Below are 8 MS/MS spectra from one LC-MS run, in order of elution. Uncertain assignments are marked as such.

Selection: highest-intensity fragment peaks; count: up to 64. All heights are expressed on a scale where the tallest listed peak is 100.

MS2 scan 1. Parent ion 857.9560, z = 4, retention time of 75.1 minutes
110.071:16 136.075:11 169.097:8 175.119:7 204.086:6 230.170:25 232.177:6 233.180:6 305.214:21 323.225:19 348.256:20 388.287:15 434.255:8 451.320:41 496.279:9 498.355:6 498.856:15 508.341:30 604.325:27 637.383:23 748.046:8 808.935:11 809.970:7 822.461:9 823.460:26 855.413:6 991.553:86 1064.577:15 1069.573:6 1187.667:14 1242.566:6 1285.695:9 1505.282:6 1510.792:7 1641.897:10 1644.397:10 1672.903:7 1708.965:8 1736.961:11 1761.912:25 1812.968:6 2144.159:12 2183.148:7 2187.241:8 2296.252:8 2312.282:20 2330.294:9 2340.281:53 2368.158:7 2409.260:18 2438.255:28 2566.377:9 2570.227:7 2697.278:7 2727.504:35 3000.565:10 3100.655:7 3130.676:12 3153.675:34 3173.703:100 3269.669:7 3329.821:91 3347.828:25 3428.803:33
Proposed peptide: (tmtpro)-ETS(ph)PTRGEPVGGQK(tmtpro)EPVPAWEGK(tmtpro) [medium] / (tmtpro)-ET(ph)SPTRGEPVGGQK(tmtpro)EPVPAWEGK(tmtpro) [very low]
Same sequence; the site is what is uncertain.
Annotated peaks (top candidate):
110.071 16 unassigned
136.075 11 unassigned
169.097 8 unassigned
175.119 7 unassigned
204.086 6 unassigned
230.170 25 unassigned
232.177 6 unassigned
233.180 6 unassigned
305.214 21 tag ion
323.225 19 unassigned
348.256 20 unassigned
388.287 15 unassigned
434.255 8 b1
451.320 41 y1
496.279 9 y6^2+
498.355 6 unassigned
498.856 15 unassigned
508.341 30 y2
604.325 27 b3-H3PO4
637.383 23 y3
748.046 8 b15^3+
808.935 11 unassigned
809.970 7 unassigned
822.461 9 unassigned
823.460 26 y4
855.413 6 unassigned
991.553 86 y6
1064.577 15 unassigned
1069.573 6 unassigned
1187.667 14 y8
1242.566 6 b8
1285.695 9 unassigned
1505.282 6 unassigned
1510.792 7 unassigned
1641.897 10 unassigned
1644.397 10 unassigned
1672.903 7 unassigned
1708.965 8 unassigned
1736.961 11 unassigned
1761.912 25 unassigned
1812.968 6 unassigned
2144.159 12 b15-H3PO4
2183.148 7 unassigned
2187.241 8 y15
2296.252 8 unassigned
2312.282 20 unassigned
2330.294 9 unassigned
2340.281 53 b17-H3PO4
2368.158 7 unassigned
2409.260 18 unassigned
2438.255 28 b17
2566.377 9 unassigned
2570.227 7 unassigned
2697.278 7 unassigned
2727.504 35 y20
3000.565 10 unassigned
3100.655 7 unassigned
3130.676 12 unassigned
3153.675 34 unassigned
3173.703 100 unassigned
3269.669 7 unassigned
3329.821 91 unassigned
3347.828 25 unassigned
3428.803 33 p

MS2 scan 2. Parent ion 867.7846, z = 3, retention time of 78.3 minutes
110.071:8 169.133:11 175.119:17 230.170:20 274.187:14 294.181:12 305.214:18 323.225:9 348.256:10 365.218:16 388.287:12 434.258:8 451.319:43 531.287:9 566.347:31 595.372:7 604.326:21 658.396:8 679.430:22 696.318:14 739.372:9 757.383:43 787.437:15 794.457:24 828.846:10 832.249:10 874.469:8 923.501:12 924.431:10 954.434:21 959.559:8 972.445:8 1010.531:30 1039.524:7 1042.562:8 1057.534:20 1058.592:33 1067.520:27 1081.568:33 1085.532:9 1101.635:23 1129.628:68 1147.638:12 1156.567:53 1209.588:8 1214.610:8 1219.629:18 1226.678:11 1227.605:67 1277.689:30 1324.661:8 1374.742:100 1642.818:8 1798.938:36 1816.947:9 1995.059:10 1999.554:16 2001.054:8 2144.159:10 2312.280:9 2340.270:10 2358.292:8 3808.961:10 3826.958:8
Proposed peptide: (tmtpro)-RQS(ph)ESIAAPPVASEDIDK(tmtpro) [high]
Annotated peaks:
110.071 8 unassigned
169.133 11 unassigned
175.119 17 unassigned
230.170 20 unassigned
274.187 14 unassigned
294.181 12 int PPV
305.214 18 tag ion
323.225 9 unassigned
348.256 10 unassigned
365.218 16 int APPV
388.287 12 unassigned
434.258 8 unassigned
451.319 43 y1
531.287 9 unassigned
566.347 31 y2
595.372 7 unassigned
604.326 21 unassigned
658.396 8 b3-H3PO4
679.430 22 y3
696.318 14 unassigned
739.372 9 unassigned
757.383 43 unassigned
787.437 15 b4-H3PO4
794.457 24 y4
828.846 10 unassigned
832.249 10 unassigned
874.469 8 b5-H3PO4
923.501 12 y5
924.431 10 unassigned
954.434 21 b5-H2O
959.559 8 unassigned
972.445 8 b5
1010.531 30 y6
1039.524 7 unassigned
1042.562 8 unassigned
1057.534 20 a6
1058.592 33 b7-H3PO4
1067.520 27 b6-H2O
1081.568 33 y7
1085.532 9 b6
1101.635 23 unassigned
1129.628 68 b8-H3PO4
1147.638 12 unassigned
1156.567 53 b7
1209.588 8 b8-H2O
1214.610 8 unassigned
1219.629 18 unassigned
1226.678 11 b9-H3PO4
1227.605 67 b8
1277.689 30 y9
1324.661 8 b9
1374.742 100 y10
1642.818 8 unassigned
1798.938 36 unassigned
1816.947 9 unassigned
1995.059 10 unassigned
1999.554 16 unassigned
2001.054 8 unassigned
2144.159 10 unassigned
2312.280 9 unassigned
2340.270 10 unassigned
2358.292 8 unassigned
3808.961 10 unassigned
3826.958 8 unassigned

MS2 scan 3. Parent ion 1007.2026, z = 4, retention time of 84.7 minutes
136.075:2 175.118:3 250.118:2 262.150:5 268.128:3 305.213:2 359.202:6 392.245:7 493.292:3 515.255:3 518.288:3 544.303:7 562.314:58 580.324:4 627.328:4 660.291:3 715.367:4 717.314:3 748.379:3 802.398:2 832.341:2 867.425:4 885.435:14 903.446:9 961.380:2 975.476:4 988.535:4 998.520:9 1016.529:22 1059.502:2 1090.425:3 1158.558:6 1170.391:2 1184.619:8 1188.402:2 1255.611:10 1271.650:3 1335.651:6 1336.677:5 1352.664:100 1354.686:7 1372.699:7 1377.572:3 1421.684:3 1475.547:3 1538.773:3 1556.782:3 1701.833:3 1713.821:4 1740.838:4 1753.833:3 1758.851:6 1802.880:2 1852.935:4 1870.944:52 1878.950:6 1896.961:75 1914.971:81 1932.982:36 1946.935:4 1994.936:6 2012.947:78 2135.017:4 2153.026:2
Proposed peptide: (tmtpro)-GEHSSTLPASTPSYTSGTSPTSLSSLEEDSDSS(ph)PSR [medium] / (tmtpro)-GEHSSTLPASTPSYTSGTSPTSLSSLEEDSDS(ph)SPSR [very low] / (tmtpro)-GEHSSTLPASTPSYTSGTSPTSLSSLEEDS(ph)DSSPSR [very low]
Same sequence; the site is what is uncertain.
Annotated peaks (top candidate):
136.075 2 Y immonium
175.118 3 y1
250.118 2 unassigned
262.150 5 y2
268.128 3 unassigned
305.213 2 tag ion
359.202 6 y3
392.245 7 unassigned
493.292 3 unassigned
515.255 3 y5-H3PO4
518.288 3 unassigned
544.303 7 unassigned
562.314 58 unassigned
580.324 4 unassigned
627.328 4 b10-H2O^2+
660.291 3 unassigned
715.367 4 b4
717.314 3 y7-H3PO4
748.379 3 unassigned
802.398 2 b5
832.341 2 y8-H3PO4
867.425 4 unassigned
885.435 14 b6-H2O
903.446 9 b6
961.380 2 y9-H3PO4
975.476 4 unassigned
988.535 4 a7
998.520 9 b7-H2O
1016.529 22 b7
1059.502 2 unassigned
1090.425 3 y10-H3PO4
1158.558 6 unassigned
1170.391 2 y10-H2O
1184.619 8 b9
1188.402 2 y10
1255.611 10 unassigned
1271.650 3 b10
1335.651 6 unassigned
1336.677 5 unassigned
1352.664 100 unassigned
1354.686 7 b11-H2O
1372.699 7 b11
1377.572 3 y13-H3PO4
1421.684 3 unassigned
1475.547 3 y13
1538.773 3 b13-H2O
1556.782 3 b13
1701.833 3 b14-H2O
1713.821 4 unassigned
1740.838 4 unassigned
1753.833 3 unassigned
1758.851 6 unassigned
1802.880 2 b15-H2O
1852.935 4 unassigned
1870.944 52 unassigned
1878.950 6 unassigned
1896.961 75 unassigned
1914.971 81 unassigned
1932.982 36 unassigned
1946.935 4 b17-H2O
1994.936 6 unassigned
2012.947 78 unassigned
2135.017 4 b19-H2O
2153.026 2 b19

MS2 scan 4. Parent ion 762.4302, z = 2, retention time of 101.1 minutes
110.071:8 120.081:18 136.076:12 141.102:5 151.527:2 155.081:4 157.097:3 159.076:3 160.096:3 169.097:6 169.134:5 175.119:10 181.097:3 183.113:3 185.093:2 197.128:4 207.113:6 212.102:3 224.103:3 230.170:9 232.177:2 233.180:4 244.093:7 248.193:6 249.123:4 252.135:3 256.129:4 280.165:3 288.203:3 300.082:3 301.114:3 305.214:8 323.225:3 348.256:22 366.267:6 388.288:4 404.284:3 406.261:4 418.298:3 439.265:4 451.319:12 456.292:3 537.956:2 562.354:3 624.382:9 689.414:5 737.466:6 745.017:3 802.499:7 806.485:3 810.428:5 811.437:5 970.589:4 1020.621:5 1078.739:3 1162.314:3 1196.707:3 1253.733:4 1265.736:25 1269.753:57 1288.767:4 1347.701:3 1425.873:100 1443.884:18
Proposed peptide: (tmtpro)-TTLS(ph)LPAPAIR [fairly high] / (tmtpro)-TT(ph)LSLPAPAIR [very low]
Same sequence; the site is what is uncertain.
Annotated peaks (top candidate):
110.071 8 unassigned
120.081 18 unassigned
136.076 12 unassigned
141.102 5 unassigned
151.527 2 unassigned
155.081 4 unassigned
157.097 3 unassigned
159.076 3 unassigned
160.096 3 unassigned
169.097 6 unassigned
169.134 5 unassigned
175.119 10 y1
181.097 3 unassigned
183.113 3 unassigned
185.093 2 unassigned
197.128 4 unassigned
207.113 6 unassigned
212.102 3 unassigned
224.103 3 unassigned
230.170 9 unassigned
232.177 2 unassigned
233.180 4 unassigned
244.093 7 unassigned
248.193 6 unassigned
249.123 4 unassigned
252.135 3 unassigned
256.129 4 unassigned
280.165 3 unassigned
288.203 3 y2
300.082 3 unassigned
301.114 3 unassigned
305.214 8 tag ion
323.225 3 unassigned
348.256 22 unassigned
366.267 6 unassigned
388.288 4 unassigned
404.284 3 unassigned
406.261 4 b1
418.298 3 unassigned
439.265 4 y4-NH3
451.319 12 unassigned
456.292 3 y4
537.956 2 unassigned
562.354 3 unassigned
624.382 9 y6
689.414 5 b4-H3PO4
737.466 6 y7
745.017 3 unassigned
802.499 7 b5-H3PO4
806.485 3 y8-H3PO4
810.428 5 unassigned
811.437 5 unassigned
970.589 4 b7-H3PO4
1020.621 5 y10-H3PO4
1078.739 3 unassigned
1162.314 3 unassigned
1196.707 3 unassigned
1253.733 4 unassigned
1265.736 25 unassigned
1269.753 57 unassigned
1288.767 4 unassigned
1347.701 3 unassigned
1425.873 100 unassigned
1443.884 18 unassigned

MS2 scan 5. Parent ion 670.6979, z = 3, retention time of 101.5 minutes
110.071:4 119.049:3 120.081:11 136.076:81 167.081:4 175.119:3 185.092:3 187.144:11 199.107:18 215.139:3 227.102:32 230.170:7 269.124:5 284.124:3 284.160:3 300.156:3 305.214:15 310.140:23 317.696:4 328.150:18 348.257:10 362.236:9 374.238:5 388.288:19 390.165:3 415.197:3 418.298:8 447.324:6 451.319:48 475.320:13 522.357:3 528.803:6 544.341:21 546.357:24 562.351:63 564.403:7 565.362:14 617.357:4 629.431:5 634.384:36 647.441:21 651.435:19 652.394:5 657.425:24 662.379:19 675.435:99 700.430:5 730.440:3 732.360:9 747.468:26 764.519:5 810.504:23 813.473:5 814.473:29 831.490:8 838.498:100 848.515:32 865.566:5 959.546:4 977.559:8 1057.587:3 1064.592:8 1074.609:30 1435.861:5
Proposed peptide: (tmtpro)-GISIYPETLS(ph)NK(tmtpro) [high]
Annotated peaks:
110.071 4 unassigned
119.049 3 unassigned
120.081 11 unassigned
136.076 81 Y immonium
167.081 4 unassigned
175.119 3 unassigned
185.092 3 unassigned
187.144 11 int TL-CO
199.107 18 int PE-CO
215.139 3 int TL
227.102 32 int PE
230.170 7 unassigned
269.124 5 unassigned
284.124 3 unassigned
284.160 3 unassigned
300.156 3 unassigned
305.214 15 tag ion
310.140 23 int PET-H2O
317.696 4 y3-H3PO4^2+
328.150 18 int PET
348.257 10 unassigned
362.236 9 b1
374.238 5 y4-H3PO4^2+
388.288 19 unassigned
390.165 3 int YPE
415.197 3 unassigned
418.298 8 unassigned
447.324 6 a2
451.319 48 y1
475.320 13 b2
522.357 3 unassigned
528.803 6 unassigned
544.341 21 b3-H2O
546.357 24 unassigned
562.351 63 b3
564.403 7 unassigned
565.362 14 y2
617.357 4 unassigned
629.431 5 unassigned
634.384 36 y3-H3PO4
647.441 21 a4
651.435 19 unassigned
652.394 5 unassigned
657.425 24 b4-H2O
662.379 19 unassigned
675.435 99 b4
700.430 5 unassigned
730.440 3 unassigned
732.360 9 y3
747.468 26 y4-H3PO4
764.519 5 unassigned
810.504 23 a5
813.473 5 unassigned
814.473 29 unassigned
831.490 8 unassigned
838.498 100 b5
848.515 32 y5-H3PO4
865.566 5 unassigned
959.546 4 unassigned
977.559 8 y6-H3PO4
1057.587 3 unassigned
1064.592 8 b7
1074.609 30 y7-H3PO4
1435.861 5 unassigned

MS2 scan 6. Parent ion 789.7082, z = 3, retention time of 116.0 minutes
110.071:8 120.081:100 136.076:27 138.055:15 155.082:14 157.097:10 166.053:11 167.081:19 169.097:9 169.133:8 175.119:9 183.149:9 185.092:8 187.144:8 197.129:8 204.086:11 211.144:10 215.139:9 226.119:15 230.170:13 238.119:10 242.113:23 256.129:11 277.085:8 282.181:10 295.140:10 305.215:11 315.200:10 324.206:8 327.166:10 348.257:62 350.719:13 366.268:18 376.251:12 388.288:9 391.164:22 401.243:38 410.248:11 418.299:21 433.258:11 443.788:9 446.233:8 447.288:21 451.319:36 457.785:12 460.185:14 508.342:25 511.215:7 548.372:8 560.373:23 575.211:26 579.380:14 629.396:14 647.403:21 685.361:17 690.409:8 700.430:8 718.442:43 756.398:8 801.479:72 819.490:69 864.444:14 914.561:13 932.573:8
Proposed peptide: (tmtpro)-AALSATIFSEGQTLDS(ph)PQM(ox) [fairly high]
Annotated peaks:
110.071 8 unassigned
120.081 100 F immonium
136.076 27 unassigned
138.055 15 unassigned
155.082 14 unassigned
157.097 10 unassigned
166.053 11 y1
167.081 19 unassigned
169.097 9 unassigned
169.133 8 unassigned
175.119 9 unassigned
183.149 9 unassigned
185.092 8 unassigned
187.144 8 int TI-CO
197.129 8 int TI-H2O
204.086 11 unassigned
211.144 10 unassigned
215.139 9 int TI
226.119 15 int PQ
230.170 13 unassigned
238.119 10 unassigned
242.113 23 unassigned
256.129 11 unassigned
277.085 8 y2-NH3
282.181 10 unassigned
295.140 10 unassigned
305.215 11 tag ion
315.200 10 unassigned
324.206 8 unassigned
327.166 10 y3-CH4SO
348.257 62 a1
350.719 13 unassigned
366.268 18 unassigned
376.251 12 b1
388.288 9 unassigned
391.164 22 y3
401.243 38 unassigned
410.248 11 unassigned
418.299 21 unassigned
433.258 11 unassigned
443.788 9 unassigned
446.233 8 unassigned
447.288 21 b2
451.319 36 unassigned
457.785 12 unassigned
460.185 14 y4-H3PO4
508.342 25 unassigned
511.215 7 unassigned
548.372 8 unassigned
560.373 23 b3
575.211 26 y5-H3PO4
579.380 14 unassigned
629.396 14 b4-H2O
647.403 21 b4
685.361 17 unassigned
690.409 8 unassigned
700.430 8 b5-H2O
718.442 43 b5
756.398 8 unassigned
801.479 72 b6-H2O
819.490 69 b6
864.444 14 unassigned
914.561 13 b7-H2O
932.573 8 b7

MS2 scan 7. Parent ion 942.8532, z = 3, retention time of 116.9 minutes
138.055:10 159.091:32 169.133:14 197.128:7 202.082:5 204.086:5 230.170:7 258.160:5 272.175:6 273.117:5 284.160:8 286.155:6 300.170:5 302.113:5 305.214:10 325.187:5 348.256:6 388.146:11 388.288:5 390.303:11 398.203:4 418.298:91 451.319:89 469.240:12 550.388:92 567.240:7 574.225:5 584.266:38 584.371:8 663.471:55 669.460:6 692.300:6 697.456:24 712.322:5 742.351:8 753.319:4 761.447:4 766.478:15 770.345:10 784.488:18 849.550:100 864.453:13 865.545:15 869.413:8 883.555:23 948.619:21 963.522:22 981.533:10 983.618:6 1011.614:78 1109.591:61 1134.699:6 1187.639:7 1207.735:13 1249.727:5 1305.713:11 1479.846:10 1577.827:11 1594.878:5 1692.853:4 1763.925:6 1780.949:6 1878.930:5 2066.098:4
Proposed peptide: (tmtpro)-LPS(ph)LSVQPVSNADWVWLVK(tmtpro) [high]
Annotated peaks:
138.055 10 unassigned
159.091 32 W immonium
169.133 14 int PV-CO
197.128 7 int PV
202.082 5 int SN
204.086 5 unassigned
230.170 7 unassigned
258.160 5 int WV-CO
272.175 6 int WL-CO
273.117 5 int SNA
284.160 8 int PVS
286.155 6 int WV
300.170 5 int WL
302.113 5 int DW
305.214 10 tag ion
325.187 5 int VQP
348.256 6 unassigned
388.146 11 int SNAD
388.288 5 unassigned
390.303 11 a1
398.203 4 int PVSN
418.298 91 b1
451.319 89 y1
469.240 12 int PVSNA
550.388 92 y2
567.240 7 unassigned
574.225 5 unassigned
584.266 38 int PVSNAD
584.371 8 b3-H3PO4
663.471 55 y3
669.460 6 unassigned
692.300 6 int PS(ph)LSVQ
697.456 24 b4-H3PO4
712.322 5 unassigned
742.351 8 unassigned
753.319 4 unassigned
761.447 4 unassigned
766.478 15 unassigned
770.345 10 unassigned
784.488 18 b5-H3PO4
849.550 100 y4
864.453 13 b5-H2O
865.545 15 unassigned
869.413 8 unassigned
883.555 23 b6-H3PO4
948.619 21 y5
963.522 22 b6-H2O
981.533 10 b6
983.618 6 unassigned
1011.614 78 b7-H3PO4
1109.591 61 b7
1134.699 6 y6
1187.639 7 unassigned
1207.735 13 b9-H3PO4
1249.727 5 y7
1305.713 11 b9
1479.846 10 b12-H3PO4
1577.827 11 b12
1594.878 5 b13-H3PO4
1692.853 4 b13
1763.925 6 unassigned
1780.949 6 b14-H3PO4
1878.930 5 b14
2066.098 4 b16-H3PO4

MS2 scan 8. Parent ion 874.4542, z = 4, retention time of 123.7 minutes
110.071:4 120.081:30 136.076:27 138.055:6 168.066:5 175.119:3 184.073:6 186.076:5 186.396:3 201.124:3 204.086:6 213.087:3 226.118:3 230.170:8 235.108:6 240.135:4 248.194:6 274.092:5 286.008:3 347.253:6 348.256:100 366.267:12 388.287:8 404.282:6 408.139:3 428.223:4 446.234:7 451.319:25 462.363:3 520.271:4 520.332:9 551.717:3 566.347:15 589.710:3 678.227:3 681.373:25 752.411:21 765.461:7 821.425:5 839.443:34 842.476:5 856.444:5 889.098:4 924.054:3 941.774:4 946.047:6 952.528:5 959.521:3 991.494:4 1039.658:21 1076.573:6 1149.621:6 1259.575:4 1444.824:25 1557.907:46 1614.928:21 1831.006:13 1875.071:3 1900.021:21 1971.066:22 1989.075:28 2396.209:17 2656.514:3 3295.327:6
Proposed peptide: (tmtpro)-VLS(ph)PLRSPPLIGSESAYEDFLSADDK(tmtpro) [low] / (tmtpro)-VLSPLRS(ph)PPLIGSESAYEDFLSADDK(tmtpro) [low]
Same sequence; the site is what is uncertain.
Annotated peaks (top candidate):
110.071 4 unassigned
120.081 30 F immonium
136.076 27 Y immonium
138.055 6 unassigned
168.066 5 unassigned
175.119 3 unassigned
184.073 6 unassigned
186.076 5 unassigned
186.396 3 unassigned
201.124 3 int LS
204.086 6 unassigned
213.087 3 unassigned
226.118 3 unassigned
230.170 8 unassigned
235.108 6 int AY
240.135 4 unassigned
248.194 6 unassigned
274.092 5 unassigned
286.008 3 unassigned
347.253 6 unassigned
348.256 100 unassigned
366.267 12 unassigned
388.287 8 unassigned
404.282 6 b1
408.139 3 int YED
428.223 4 unassigned
446.234 7 unassigned
451.319 25 y1
462.363 3 unassigned
520.271 4 unassigned
520.332 9 b7-H3PO4^2+
551.717 3 unassigned
566.347 15 y2
589.710 3 unassigned
678.227 3 unassigned
681.373 25 y3
752.411 21 y4
765.461 7 unassigned
821.425 5 y5-H2O
839.443 34 y5
842.476 5 b13-H2O^2+
856.444 5 unassigned
889.098 4 unassigned
924.054 3 unassigned
941.774 4 unassigned
946.047 6 b16-H3PO4^2+
952.528 5 y6
959.521 3 b15^2+
991.494 4 unassigned
1039.658 21 b7-H3PO4
1076.573 6 b17^2+
1149.621 6 b19-H3PO4^2+
1259.575 4 unassigned
1444.824 25 b10
1557.907 46 b11
1614.928 21 b12
1831.006 13 b14
1875.071 3 unassigned
1900.021 21 b15-H2O
1971.066 22 b16-H2O
1989.075 28 b16
2396.209 17 b19
2656.514 3 unassigned
3295.327 6 unassigned

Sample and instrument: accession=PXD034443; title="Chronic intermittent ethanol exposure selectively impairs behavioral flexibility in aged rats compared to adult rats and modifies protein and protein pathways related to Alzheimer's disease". Sampled organism(s): Rattus norvegicus. Experimental condition: material: hippocampus; time: aged (70 weeks old at start); extract: phosphopeptide enrichment; tmt mix: ethanol gavage and water gavage rats; fraction: 5. Digest: trypsin. Which instrument? Q Exactive HF.